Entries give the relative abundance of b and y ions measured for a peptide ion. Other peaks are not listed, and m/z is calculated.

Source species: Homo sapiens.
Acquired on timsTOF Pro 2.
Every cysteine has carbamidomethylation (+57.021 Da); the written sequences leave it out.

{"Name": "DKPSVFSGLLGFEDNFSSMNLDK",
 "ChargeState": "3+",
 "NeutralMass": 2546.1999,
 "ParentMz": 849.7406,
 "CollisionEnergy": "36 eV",
 "ms2": [[375.224, 52, "y3"], [397.689, 93, "y7++"], [409.706, 98, "b8++"], [428.214, 59, "b4"], [489.267, 75, "y4"], [522.790, 73, "b10++"], [527.282, 25, "b5"], [528.245, 48, "y9++"], [551.301, 9, "b11++"], [620.307, 51, "y5"], [624.835, 85, "b12++"], [650.280, 66, "y11++"], [674.351, 37, "b6"], [689.356, 48, "b13++"], [707.339, 26, "y6"], [723.814, 80, "y12++"], [746.870, 45, "b14++"], [761.383, 56, "b7"], [794.371, 100, "y7"], [808.867, 64, "y14++"], [818.404, 22, "b8"], [877.425, 9, "b16++"], [920.941, 71, "b17++"], [931.488, 64, "b9"], [937.435, 47, "y17++"], [941.440, 15, "y8"], [1010.970, 44, "y18++"], [1044.572, 61, "b10"], [1055.483, 76, "y9"], [1101.594, 36, "b11"], [1143.541, 58, "b21++"], [1152.546, 61, "y21++"], [1170.510, 72, "y10"], [1248.662, 9, "b12"], [1299.552, 7, "y11"], [1377.705, 43, "b13"], [1503.642, 20, "y13"]]}

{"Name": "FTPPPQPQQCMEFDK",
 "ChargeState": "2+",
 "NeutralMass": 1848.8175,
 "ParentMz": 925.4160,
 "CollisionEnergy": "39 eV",
 "ms2": [[443.229, 100, "b4"], [668.340, 91, "b6"], [669.291, 89, "y5"], [1021.510, 61, "b9"], [1182.492, 13, "y9"], [1601.709, 32, "y13"]]}

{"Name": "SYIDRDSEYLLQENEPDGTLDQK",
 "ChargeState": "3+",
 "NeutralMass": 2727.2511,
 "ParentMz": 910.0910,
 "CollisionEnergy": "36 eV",
 "ms2": [[275.171, 48, "y2"], [390.198, 19, "y3"], [437.219, 48, "y8++"], [483.712, 37, "b8++"], [503.282, 30, "y4"], [558.762, 35, "y10++"], [565.243, 100, "b9++"], [604.330, 20, "y5"], [621.786, 29, "b10++"], [623.283, 41, "y11++"], [635.315, 32, "b5"], [661.352, 58, "y6"], [678.328, 58, "b11++"], [687.313, 39, "y12++"], [743.855, 30, "y13++"], [750.342, 23, "b6"], [776.378, 29, "y7"], [806.878, 44, "b13++"], [837.374, 20, "b7"], [863.900, 24, "b14++"], [873.431, 78, "y8"], [881.928, 38, "y15++"], [928.421, 39, "b15++"], [966.416, 33, "b8"], [1002.474, 21, "y9"], [1113.495, 24, "b19++"], [1116.517, 26, "y10"], [1129.480, 16, "b9"], [1242.564, 23, "b10"], [1245.559, 18, "y11"], [1291.580, 26, "b22++"], [1355.648, 25, "b11"], [1373.618, 36, "y12"], [1483.706, 20, "b12"], [1486.702, 31, "y13"]]}

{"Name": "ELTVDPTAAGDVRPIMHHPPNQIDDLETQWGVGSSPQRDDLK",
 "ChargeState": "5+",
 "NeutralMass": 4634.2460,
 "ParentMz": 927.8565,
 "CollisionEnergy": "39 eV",
 "ms2": [[243.134, 14, "b2"], [344.182, 100, "b3"], [443.250, 48, "b4"], [558.277, 45, "b5"], [629.823, 58, "y12++"], [646.352, 32, "y5"], [655.330, 29, "b6"], [768.407, 32, "b15++"], [786.892, 45, "y14++"], [871.463, 6, "y7"], [970.986, 68, "b18++"], [1015.993, 56, "y18++"], [1045.527, 44, "y9"], [1102.549, 53, "y10"], [1201.617, 38, "y11"], [1258.639, 14, "y12"], [1360.658, 44, "b25++"]]}